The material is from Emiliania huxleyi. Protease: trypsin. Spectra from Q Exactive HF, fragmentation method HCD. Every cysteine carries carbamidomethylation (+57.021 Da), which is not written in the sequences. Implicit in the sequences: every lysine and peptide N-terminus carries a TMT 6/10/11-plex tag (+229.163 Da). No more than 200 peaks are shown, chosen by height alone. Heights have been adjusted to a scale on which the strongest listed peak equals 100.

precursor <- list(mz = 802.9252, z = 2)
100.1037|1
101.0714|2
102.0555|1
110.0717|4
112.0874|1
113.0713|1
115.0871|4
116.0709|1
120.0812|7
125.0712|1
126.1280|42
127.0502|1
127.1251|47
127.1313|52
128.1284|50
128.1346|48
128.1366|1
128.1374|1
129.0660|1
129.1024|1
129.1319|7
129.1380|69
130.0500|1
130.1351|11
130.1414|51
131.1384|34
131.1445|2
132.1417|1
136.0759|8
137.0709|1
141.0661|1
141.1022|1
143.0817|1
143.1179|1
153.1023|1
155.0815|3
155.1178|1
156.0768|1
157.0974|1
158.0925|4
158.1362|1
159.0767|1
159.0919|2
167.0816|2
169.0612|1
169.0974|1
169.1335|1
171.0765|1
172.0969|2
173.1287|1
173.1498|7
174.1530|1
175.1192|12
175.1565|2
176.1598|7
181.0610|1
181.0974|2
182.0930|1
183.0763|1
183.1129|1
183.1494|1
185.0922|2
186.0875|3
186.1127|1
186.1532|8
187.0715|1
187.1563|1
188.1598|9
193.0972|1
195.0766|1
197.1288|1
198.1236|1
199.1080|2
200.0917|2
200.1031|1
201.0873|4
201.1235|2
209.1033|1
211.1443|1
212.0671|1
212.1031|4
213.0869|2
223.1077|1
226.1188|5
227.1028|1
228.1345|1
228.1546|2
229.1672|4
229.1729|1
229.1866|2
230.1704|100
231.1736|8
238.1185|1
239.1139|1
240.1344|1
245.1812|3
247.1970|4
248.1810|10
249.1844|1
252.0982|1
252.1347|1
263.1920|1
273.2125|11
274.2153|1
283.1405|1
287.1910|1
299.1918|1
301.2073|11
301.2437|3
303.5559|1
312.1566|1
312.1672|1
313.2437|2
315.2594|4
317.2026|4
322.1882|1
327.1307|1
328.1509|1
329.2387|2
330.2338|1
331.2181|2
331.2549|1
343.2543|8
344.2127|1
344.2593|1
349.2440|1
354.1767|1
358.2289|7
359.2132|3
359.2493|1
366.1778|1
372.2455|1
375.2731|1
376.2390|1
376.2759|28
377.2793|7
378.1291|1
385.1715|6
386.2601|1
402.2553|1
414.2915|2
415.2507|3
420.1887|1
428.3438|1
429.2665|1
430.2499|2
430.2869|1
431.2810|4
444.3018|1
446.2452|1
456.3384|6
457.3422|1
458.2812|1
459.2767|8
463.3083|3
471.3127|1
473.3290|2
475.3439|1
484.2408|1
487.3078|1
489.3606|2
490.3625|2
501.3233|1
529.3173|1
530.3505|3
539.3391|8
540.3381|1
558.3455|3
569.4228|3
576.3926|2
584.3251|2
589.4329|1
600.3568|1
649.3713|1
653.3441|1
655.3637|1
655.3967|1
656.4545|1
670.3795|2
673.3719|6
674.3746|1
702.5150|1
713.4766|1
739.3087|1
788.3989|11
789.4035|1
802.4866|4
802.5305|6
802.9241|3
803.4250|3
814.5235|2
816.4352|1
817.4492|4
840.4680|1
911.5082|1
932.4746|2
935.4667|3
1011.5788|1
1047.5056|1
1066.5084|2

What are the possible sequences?
AGTVDDFMYK (99%)

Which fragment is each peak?
imm(F) (120.0812); reporter (126.1280); reporter (127.1251); reporter (127.1313); reporter (128.1284); reporter (128.1346); reporter (128.1366); reporter (128.1374); reporter (129.1319); reporter (129.1380); reporter (130.1351); reporter (130.1414); reporter (131.1384); reporter (131.1445); reporter isotope (132.1417); imm(Y) (136.0759); whole tag (230.1704); whole tag isotope (231.1736); a1 (273.2125); a1 isotope (274.2153); b1 (301.2073); a2 (330.2338); b2 (358.2289); y1-NH3 (359.2493); y1 (376.2759); y1 isotope (377.2793); int(DDF) (378.1291); a3 (431.2810); b3 (459.2767); a4 (530.3505); y2 (539.3391); y2 isotope (540.3381); b4 (558.3455); b5-H2O (655.3637); y3 (670.3795); b5 (673.3719); b5 isotope (674.3746); b6 (788.3989); b6 isotope (789.4035); parent++ (802.9241); parent++ isotope (803.4250); y4 (817.4492); y5 (932.4746); b7 (935.4667); y6 (1047.5056); b8 (1066.5084)

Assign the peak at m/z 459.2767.
At m/z 459.2767: b3, corresponding to the first 3 residues (AGT), charge 1+.

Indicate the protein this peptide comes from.
AAA+ ATPase domain-containing protein (EMIHUDRAFT_468866, R1EWL5), residues 114 to 123 (not unique: other genes encoding it, 3).